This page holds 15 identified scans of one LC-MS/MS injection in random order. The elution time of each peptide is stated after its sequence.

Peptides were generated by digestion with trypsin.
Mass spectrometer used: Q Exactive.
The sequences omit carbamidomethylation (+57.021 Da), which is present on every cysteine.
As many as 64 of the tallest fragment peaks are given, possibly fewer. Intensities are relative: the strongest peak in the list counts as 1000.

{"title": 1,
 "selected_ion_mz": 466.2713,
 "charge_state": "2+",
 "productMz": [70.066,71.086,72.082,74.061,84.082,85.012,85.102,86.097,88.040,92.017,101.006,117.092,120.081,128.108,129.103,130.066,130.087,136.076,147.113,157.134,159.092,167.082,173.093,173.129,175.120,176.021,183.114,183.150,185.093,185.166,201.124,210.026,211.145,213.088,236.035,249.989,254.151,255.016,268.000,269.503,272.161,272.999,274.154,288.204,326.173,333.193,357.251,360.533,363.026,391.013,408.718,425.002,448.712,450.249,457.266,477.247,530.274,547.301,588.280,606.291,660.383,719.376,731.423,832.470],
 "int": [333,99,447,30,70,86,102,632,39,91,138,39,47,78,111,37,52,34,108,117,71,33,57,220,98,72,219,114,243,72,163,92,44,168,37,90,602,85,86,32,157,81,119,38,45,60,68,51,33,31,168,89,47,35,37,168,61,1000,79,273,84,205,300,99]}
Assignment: VTAIPAGFR
Probability correct: 99%
Peak annotations:
y5 547.301
imm L/I 86.097
b3-H2O 254.151
imm V 72.082
imm P 70.066
y7 731.423
a2 173.129
b2-H2O 183.114
b2 201.124
b3 272.161
y5²⁺ 274.154
internal IP-CO 183.150
y8 832.470
y1 175.120
y6 660.383
y5-NH3 530.274
internal TA 173.093
imm F 120.081
internal IP 211.145
precursor-H2O²⁺ 457.266
y4 450.249
imm T 74.061
tR = 63.1 min

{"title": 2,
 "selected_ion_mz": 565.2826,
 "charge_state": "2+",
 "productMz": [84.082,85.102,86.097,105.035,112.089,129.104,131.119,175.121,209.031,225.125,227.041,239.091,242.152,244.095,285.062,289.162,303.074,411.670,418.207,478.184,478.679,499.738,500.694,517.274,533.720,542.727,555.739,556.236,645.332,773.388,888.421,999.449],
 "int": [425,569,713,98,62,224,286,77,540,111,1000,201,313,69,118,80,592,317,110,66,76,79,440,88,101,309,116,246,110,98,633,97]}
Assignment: LQDQQVENR
Probability correct: 99%
Peak annotations:
imm L/I 86.097
y7 888.421
b2 242.152
b2-NH3 225.125
y5 645.332
y3 418.207
y6 773.388
y8-NH3 999.449
y4 517.274
y2 289.162
y8-H2O²⁺ 499.738
y1 175.121
imm R-NH3 112.089
tR = 25.1 min

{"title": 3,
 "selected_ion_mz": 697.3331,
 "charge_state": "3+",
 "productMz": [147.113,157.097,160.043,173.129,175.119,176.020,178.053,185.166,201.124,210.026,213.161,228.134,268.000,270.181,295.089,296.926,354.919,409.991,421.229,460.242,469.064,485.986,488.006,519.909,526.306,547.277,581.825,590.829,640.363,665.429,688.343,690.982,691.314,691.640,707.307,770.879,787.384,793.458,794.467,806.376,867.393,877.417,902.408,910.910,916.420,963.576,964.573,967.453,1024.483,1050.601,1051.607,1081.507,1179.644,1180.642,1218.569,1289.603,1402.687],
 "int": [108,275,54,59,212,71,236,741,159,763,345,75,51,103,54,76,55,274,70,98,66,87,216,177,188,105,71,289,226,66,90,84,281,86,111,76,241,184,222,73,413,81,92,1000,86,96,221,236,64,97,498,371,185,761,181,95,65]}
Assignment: GVLSCGNLAHGFAVCSPSEK
Probability correct: 99%
Peak annotations:
y17²⁺ 910.910
y16²⁺ 867.393
y10 1081.507
b2 157.097
y15²⁺ 787.384
y18²⁺ 967.453
y11 1218.569
y6 707.307
y1 147.113
y5 547.277
b3 270.181
y4 460.242
y12 1289.603
y17-NH3²⁺ 902.408
y8 877.417
y7 806.376
y13 1402.687
y9 1024.483
tR = 89.5 min

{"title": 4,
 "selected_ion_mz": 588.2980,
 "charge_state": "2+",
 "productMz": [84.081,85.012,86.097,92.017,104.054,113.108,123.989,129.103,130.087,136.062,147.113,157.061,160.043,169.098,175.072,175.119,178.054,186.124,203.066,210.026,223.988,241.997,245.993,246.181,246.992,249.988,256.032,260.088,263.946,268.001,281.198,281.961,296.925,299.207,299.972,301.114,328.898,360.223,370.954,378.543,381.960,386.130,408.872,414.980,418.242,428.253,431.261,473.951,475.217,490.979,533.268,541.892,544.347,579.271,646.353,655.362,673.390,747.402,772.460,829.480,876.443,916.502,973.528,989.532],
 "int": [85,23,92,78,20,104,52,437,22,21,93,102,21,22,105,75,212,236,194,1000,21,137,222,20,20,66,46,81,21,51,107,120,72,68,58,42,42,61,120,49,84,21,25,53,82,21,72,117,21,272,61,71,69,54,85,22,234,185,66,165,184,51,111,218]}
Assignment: SDGSGVELANVK
Probability correct: 99%
Peak annotations:
y1-H2O 129.103
y6 673.390
b2 203.066
y8 829.480
y10 973.528
a2 175.072
y1 147.113
imm L/I 86.097
imm K-NH3 84.081
b3 260.088
y4 431.261
y5 544.347
y7 772.460
y3 360.223
y1-NH3 130.087
b5-H2O 386.130
y2 246.181
tR = 53.1 min

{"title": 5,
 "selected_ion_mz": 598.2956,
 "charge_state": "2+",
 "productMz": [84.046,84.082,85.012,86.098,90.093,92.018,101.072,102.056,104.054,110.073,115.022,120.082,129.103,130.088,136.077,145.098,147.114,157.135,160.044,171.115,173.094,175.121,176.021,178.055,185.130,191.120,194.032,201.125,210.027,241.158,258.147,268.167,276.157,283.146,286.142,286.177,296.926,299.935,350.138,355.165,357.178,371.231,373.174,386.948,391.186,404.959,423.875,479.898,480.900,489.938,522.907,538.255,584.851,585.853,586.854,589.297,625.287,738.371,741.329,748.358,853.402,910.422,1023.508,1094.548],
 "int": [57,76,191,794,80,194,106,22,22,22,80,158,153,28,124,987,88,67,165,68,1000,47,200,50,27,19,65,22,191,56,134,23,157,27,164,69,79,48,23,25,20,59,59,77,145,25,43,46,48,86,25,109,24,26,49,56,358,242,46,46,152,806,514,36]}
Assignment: TALGDISFDEK
Probability correct: 99%
Peak annotations:
b2 173.094
a2 145.098
y8 910.422
imm L/I 86.098
y9 1023.508
y5 625.287
y6 738.371
internal LGD 286.142
imm F 120.082
y2 276.157
y1-H2O 129.103
y7 853.402
y3 391.186
y2-H2O 258.147
y4 538.255
y1 147.114
imm K-NH3 84.082
b3 286.177
internal LG 171.115
internal AL-CO 157.135
y3-H2O 373.174
imm E-H2O 84.046
precursor-H2O²⁺ 589.297
y10 1094.548
y1-NH3 130.088
internal AL 185.130
internal SFD 350.138
b3-H2O 268.167
imm E 102.056
internal IS 201.125
internal ALGD 357.178
tR = 86.7 min

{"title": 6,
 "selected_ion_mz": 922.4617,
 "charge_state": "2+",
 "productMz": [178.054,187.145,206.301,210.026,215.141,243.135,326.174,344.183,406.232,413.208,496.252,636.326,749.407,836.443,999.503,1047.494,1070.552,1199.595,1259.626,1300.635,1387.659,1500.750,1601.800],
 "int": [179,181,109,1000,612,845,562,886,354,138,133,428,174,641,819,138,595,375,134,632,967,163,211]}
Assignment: IETLSTEAYSLTEGTTK
Probability correct: 99%
Peak annotations:
y13 1387.659
b3 344.183
b2 243.135
y9 999.503
y8 836.443
y12 1300.635
a2 215.141
y10 1070.552
b3-H2O 326.174
y6 636.326
y11 1199.595
y4 406.232
y15 1601.800
y7 749.407
y14 1500.750
tR = 93.5 min

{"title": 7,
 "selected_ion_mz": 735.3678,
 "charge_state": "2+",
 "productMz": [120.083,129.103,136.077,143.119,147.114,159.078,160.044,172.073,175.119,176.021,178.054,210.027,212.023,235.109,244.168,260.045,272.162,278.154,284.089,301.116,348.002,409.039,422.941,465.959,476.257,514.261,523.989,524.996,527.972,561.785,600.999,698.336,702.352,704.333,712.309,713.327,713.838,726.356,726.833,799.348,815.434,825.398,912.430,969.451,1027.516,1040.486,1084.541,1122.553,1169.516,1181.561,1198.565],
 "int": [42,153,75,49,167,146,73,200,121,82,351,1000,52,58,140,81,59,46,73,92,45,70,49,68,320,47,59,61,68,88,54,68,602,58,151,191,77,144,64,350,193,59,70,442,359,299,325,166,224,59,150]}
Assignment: TGLNGPDLPEPTMK
Probability correct: 99%
Peak annotations:
y6 702.352
y9 1027.516
y10 1084.541
y4 476.257
y7 815.434
y1 147.114
y1-H2O 129.103
y11 1198.565
b2 159.078
precursor-H2O²⁺ 726.356
a3 244.168
b3 272.162
y11-NH3 1181.561
y9²⁺ 514.261
y2 278.154
Probable co-eluting peptide: NGEEAGLSGSFMDR (2+, m/z 735.32): b2 172.073, y1 175.119, b3 301.116, y6 712.309, y7 799.348, y8 912.430, y9 969.451, y10 1040.486
tR = 79.6 min

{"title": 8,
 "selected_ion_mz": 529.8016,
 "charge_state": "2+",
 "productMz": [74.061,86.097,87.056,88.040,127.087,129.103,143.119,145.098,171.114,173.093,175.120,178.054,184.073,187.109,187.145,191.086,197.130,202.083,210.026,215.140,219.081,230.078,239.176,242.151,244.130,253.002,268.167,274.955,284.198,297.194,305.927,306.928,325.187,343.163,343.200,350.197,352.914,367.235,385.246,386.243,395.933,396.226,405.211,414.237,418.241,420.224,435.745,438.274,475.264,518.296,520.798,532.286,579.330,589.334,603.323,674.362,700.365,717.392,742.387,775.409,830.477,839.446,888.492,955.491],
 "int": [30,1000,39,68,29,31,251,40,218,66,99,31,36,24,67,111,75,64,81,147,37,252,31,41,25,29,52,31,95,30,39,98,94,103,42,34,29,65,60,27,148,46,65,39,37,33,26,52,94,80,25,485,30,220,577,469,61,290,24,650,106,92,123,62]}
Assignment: GIITAAGGSVGR
Probability correct: 99%
Peak annotations:
imm L/I 86.097
y9 775.409
y7 603.323
y6 532.286
y8 674.362
a2 143.119
b2 171.114
internal IT 215.140
y10 888.492
y1 175.120
b3 284.198
y5 475.264
internal IT-H2O 197.130
internal IT-CO 187.145
internal TA 173.093
b4-H2O 367.235
internal GGS 202.083
b4 385.246
b5-H2O 438.274
internal TA-CO 145.098
y4 418.241
internal GGS-H2O 184.073
imm T 74.061
y10-H2O²⁺ 435.745
precursor-H2O²⁺ 520.798
internal TAA 244.130
internal SV 187.109
Probable co-eluting peptide: NDIQAITER (2+, m/z 530.28): b2 230.078, b3 343.163, y3 405.211, y4 518.296, y5 589.334, y6 717.392, y7 830.477
tR = 54.3 min

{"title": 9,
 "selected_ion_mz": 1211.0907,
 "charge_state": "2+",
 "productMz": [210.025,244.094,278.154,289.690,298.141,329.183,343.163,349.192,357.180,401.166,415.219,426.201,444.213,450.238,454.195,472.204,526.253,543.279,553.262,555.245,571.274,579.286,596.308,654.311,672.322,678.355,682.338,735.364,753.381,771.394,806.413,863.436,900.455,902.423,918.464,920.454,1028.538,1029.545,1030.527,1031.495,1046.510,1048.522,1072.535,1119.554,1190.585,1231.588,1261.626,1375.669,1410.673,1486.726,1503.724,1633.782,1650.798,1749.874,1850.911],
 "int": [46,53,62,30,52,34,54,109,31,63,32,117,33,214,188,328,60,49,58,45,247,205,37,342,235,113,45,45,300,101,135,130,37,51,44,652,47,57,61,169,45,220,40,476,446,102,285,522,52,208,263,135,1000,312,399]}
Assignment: AGDLDVTVFQNAAAQGGGAVETAMK
Probability correct: 99%
Peak annotations:
y17 1650.798
y10 920.454
y15 1375.669
y12 1119.554
y13 1190.585
y19 1850.911
b7-H2O 654.311
b5 472.204
y18 1749.874
b8-H2O 753.381
y14 1261.626
y16 1503.724
b6 571.274
b7 672.322
y11 1048.522
y4 450.238
y5 579.286
b5-H2O 454.195
y11-NH3 1031.495
y17-NH3 1633.782
y8 806.413
y9 863.436
y6 678.355
y3 349.192
b12 1231.588
b8 771.394
internal GDLD 401.166
y2 278.154
b6-H2O 553.262
b3 244.094
a6 543.279
b10 1046.510
b9 918.464
b9-H2O 900.455
a4 329.183
a5 444.213
internal DVTV 415.219
b4 357.180
tR = 116.2 min

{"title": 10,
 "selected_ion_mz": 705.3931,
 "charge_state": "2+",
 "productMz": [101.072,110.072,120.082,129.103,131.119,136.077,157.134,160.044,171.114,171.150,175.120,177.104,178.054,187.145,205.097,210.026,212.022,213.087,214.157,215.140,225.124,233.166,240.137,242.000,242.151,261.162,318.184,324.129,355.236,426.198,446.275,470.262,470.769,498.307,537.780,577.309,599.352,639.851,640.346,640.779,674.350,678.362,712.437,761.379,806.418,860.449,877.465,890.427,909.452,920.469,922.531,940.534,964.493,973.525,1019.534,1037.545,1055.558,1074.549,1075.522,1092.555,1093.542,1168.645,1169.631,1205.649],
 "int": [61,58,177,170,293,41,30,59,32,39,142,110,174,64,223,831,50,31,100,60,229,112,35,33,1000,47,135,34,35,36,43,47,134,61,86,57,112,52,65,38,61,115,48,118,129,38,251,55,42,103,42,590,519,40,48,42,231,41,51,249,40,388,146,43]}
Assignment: IQIDPMITHTLK
Probability correct: 99%
Peak annotations:
b2 242.151
y8 940.534
y10 1168.645
y9 1055.558
b2-NH3 225.124
y1-H2O 129.103
y8²⁺ 470.769
y5 599.352
a2 214.157
y11-NH3²⁺ 640.346
imm Q 101.072
y4 498.307
imm H 110.072
y11-H2O²⁺ 639.851
y6 712.437
b4 470.262
y8-H2O 922.531
y9-H2O 1037.545
b3 355.236
tR = 89.7 min

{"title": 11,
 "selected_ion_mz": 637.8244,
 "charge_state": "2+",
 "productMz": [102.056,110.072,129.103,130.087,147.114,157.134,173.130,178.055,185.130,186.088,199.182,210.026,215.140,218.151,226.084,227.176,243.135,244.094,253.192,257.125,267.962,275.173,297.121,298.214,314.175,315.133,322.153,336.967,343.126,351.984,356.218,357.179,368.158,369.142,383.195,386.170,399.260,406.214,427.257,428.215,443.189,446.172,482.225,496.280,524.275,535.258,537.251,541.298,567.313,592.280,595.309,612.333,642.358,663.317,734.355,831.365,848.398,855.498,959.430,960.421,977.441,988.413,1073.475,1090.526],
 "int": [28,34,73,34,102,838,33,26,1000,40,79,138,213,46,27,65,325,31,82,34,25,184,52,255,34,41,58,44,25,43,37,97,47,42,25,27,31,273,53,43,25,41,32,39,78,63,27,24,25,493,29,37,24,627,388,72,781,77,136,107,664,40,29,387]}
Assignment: ALLENAAGEMGAK
Probability correct: 99%
Peak annotations:
b2 185.130
a2 157.134
y9 848.398
y10 977.441
y7 663.317
y6 592.280
y8 734.355
y11 1090.526
internal LE 243.135
y4 406.214
b3 298.214
internal LE-CO 215.140
y3 275.173
y10-H2O 959.430
y10-NH3 960.421
y1 147.114
internal LEN 357.179
internal LL-CO 199.182
b5-NH3 524.275
y1-H2O 129.103
y9-NH3 831.365
internal LL 227.176
y5 535.258
b4 427.257
internal ENA-H2O 297.121
y2 218.151
internal LENA 428.215
internal ENA 315.133
internal NA 186.088
internal LLE 356.218
b6 612.333
y1-NH3 130.087
internal NAA 257.125
a4 399.260
internal EN 244.094
b6-NH3 595.309
imm E 102.056
internal EN-H2O 226.084
y11-NH3²⁺ 537.251
internal ENAA 386.170
b5 541.298
tR = 72.0 min

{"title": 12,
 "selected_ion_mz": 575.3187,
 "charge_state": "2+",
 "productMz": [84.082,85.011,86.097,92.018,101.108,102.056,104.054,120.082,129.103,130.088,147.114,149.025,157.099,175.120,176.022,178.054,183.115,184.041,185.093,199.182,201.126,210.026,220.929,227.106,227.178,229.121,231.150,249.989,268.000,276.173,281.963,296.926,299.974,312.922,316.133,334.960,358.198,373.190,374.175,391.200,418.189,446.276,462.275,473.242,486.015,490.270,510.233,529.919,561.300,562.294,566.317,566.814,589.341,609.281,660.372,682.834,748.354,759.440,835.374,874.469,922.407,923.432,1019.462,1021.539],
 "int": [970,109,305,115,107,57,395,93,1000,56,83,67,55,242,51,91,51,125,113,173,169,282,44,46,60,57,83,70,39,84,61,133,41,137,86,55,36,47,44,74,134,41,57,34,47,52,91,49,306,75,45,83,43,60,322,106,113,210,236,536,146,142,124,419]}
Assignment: KFDVVGTVER
Probability correct: 99%
Peak annotations:
imm K-NH3 84.082
y8 874.469
y9 1021.539
y6 660.372
y5 561.300
y1 175.120
y7 759.440
a1 101.108
imm F 120.082
b2 276.173
b3 391.200
a4 462.275
imm E 102.056
b4 490.270
b3-H2O 373.190
precursor-H2O²⁺ 566.317
b3-NH3 374.175
b5 589.341
b4-NH3 473.242
tR = 70.8 min

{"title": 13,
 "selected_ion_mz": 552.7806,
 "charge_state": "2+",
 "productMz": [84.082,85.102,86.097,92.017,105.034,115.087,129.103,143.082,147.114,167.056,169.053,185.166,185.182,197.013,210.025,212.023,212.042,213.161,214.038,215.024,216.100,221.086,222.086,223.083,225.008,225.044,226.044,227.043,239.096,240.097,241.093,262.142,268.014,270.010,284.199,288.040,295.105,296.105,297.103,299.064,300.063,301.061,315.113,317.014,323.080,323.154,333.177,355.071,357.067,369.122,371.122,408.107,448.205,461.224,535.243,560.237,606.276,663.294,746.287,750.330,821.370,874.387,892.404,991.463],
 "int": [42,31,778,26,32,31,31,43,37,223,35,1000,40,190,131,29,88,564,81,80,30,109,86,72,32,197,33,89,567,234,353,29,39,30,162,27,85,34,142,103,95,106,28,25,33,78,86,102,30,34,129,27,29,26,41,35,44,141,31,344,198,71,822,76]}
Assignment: IVAASGASDADK
Probability correct: 99%
Peak annotations:
a2 185.166
y10 892.404
imm L/I 86.097
b2 213.161
y8 750.330
y9 821.370
b3 284.199
y7 663.294
y3 333.177
y10-H2O 874.387
y6 606.276
internal AA 143.082
imm K-NH3 84.082
y5 535.243
y1 147.114
y1-H2O 129.103
internal AA-CO 115.087
internal ASG 216.100
y2 262.142
y4 448.205
tR = 25.2 min

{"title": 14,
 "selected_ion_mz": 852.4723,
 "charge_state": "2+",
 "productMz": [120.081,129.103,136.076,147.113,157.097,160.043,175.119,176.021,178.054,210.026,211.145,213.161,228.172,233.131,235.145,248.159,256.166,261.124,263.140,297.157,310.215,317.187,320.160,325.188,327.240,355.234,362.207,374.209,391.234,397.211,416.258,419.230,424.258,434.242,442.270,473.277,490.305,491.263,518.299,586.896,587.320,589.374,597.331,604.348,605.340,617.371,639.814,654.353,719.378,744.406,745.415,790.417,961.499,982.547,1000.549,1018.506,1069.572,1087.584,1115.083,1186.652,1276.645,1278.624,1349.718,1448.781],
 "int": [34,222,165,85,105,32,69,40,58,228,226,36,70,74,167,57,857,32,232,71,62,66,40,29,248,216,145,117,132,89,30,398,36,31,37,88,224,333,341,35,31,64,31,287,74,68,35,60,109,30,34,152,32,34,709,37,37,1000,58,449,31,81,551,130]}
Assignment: VGVVYVSPIADIGWTK
Probability correct: 99%
Peak annotations:
y10 1087.584
b3 256.166
y9 1000.549
y12 1349.718
y11 1186.652
internal GVVY 419.230
b5 518.299
y4 491.263
y5 604.348
a4 327.240
internal VY 263.140
internal PI 211.145
a5 490.305
a2 129.103
b4 355.234
internal VY-CO 235.145
imm Y 136.076
y7 790.417
internal VVY 362.207
y13 1448.781
y6 719.378
b2 157.097
internal PIAD 397.211
y1 147.113
a3 228.172
b6 617.371
a6 589.374
y2 248.159
y10-H2O 1069.572
y9-H2O 982.547
y3 434.242
y5-NH3 587.320
tR = 115.1 min

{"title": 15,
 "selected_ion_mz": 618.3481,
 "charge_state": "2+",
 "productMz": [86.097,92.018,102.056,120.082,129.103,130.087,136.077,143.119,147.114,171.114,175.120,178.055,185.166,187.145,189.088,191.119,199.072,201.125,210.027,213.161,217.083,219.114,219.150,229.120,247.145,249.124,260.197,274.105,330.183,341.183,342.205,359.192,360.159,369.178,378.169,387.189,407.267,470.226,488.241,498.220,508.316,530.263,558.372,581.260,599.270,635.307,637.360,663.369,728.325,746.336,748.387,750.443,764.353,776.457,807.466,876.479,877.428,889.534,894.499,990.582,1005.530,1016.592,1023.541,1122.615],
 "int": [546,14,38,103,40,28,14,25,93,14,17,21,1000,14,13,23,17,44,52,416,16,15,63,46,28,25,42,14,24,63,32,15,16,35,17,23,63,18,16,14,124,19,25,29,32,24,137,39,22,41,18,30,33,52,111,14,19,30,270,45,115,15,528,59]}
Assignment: LVESGIETFIK
Probability correct: 99%
Peak annotations:
a2 185.166
imm L/I 86.097
y9 1023.541
b2 213.161
y8 894.499
y5 637.360
y4 508.316
y9-H2O 1005.530
y7 807.466
imm F 120.082
y1 147.114
y3 407.267
y10 1122.615
internal VE 229.120
internal VE-CO 201.125
y2 260.197
y1-H2O 129.103
imm E 102.056
b3 342.205
y6 750.443
y1-NH3 130.087
internal TF 249.124
internal GI-CO 143.119
internal ESGI 387.189
internal ETF 378.169
internal ES-H2O 199.072
internal ETF-H2O 360.159
internal ES 217.083
internal GI 171.114
internal ESG 274.105
internal ES-CO 189.088
tR = 93.2 min